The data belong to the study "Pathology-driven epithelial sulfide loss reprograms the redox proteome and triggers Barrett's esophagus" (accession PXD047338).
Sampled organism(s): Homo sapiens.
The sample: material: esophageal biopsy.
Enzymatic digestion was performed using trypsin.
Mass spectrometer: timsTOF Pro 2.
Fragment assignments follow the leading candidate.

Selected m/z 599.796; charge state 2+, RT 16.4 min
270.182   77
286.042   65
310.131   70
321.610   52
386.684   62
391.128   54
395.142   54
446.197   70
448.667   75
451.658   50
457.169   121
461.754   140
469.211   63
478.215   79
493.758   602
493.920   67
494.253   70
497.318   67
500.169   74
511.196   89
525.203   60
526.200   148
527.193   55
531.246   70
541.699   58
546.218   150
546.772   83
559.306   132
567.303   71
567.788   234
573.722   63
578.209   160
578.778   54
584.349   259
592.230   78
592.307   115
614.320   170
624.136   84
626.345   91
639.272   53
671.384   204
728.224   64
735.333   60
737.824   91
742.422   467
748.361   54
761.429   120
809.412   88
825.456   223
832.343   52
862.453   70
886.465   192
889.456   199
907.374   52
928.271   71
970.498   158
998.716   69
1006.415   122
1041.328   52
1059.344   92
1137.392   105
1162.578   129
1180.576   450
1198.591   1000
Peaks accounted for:
y4	497.318
y5 +S	584.349
y6 +S	671.384
y7 +A	742.422
y8 +M[Oxidation]	889.456
y9++ +P	493.758
b4	457.169
b9++	478.215
y8-CH4SO	825.456
b8-CH4SO	735.333
b9-H2O++	469.211
precursor	1198.591
Plausible peptides:
* [Gln->pyro-Glu]-QTPM[Oxidation]ASSPRPK (confidence 99%)
PTMs: cyclisation to pyroglutamate on the N-terminus and oxidation on M4 | Elemental formula: C50H83N15O17S | Monoisotopic mass: 1197.5812 Da | Intensity explained: 40% | Cleavages seen: 7 of 10 | Protein's organism: Homo sapiens | Precursor neutral mass: 1197.577 Da